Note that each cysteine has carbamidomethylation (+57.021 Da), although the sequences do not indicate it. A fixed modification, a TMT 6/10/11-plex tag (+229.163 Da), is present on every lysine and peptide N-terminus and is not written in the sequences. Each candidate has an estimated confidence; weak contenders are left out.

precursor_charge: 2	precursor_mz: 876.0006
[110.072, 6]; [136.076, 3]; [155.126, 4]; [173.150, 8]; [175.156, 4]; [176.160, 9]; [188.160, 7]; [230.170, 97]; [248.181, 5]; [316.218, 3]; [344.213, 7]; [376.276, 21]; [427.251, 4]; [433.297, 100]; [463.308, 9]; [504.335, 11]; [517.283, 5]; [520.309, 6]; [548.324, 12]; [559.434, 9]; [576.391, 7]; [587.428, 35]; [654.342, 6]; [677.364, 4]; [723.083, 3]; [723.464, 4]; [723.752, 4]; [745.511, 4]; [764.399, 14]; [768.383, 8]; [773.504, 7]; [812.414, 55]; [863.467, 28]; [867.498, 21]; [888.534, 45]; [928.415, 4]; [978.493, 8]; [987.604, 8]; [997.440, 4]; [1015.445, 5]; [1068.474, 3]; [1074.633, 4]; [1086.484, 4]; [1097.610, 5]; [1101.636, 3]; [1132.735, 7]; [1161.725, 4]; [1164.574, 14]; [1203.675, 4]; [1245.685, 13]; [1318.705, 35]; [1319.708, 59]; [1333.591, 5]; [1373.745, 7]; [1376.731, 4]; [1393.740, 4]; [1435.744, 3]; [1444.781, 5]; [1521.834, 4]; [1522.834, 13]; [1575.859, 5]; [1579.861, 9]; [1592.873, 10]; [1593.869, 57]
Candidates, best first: {"KWDVSEDGK": "very high"}
Modified residues: only the fixed ones | Calculated mass: 1749.9870 Da | Error: -0.2 ppm | Intensity explained: 51% | Protein's organism: Staphylococcus aureus | Order not shown by the fragments: none
Ion assignments: 230.170 whole tag; 376.276 y1; 433.297 y2; 548.324 y3; 559.434 a1; 587.428 b1; 677.364 y4; 745.511 a2; 764.399 y5; 773.504 b2; 863.467 y6; 888.534 b3; 978.493 y7; 987.604 b4; 1074.633 b5; 1164.574 y8; 1203.675 b6; 1318.705 b7

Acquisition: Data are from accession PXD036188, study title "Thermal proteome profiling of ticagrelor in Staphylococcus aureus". Source organism: Staphylococcus aureus. Experimental condition: tmt mix: ticagrelor doses and temperatures (2D thermal proteome profiling). Digestion enzyme: trypsin. Instrument for these spectra: Q Exactive.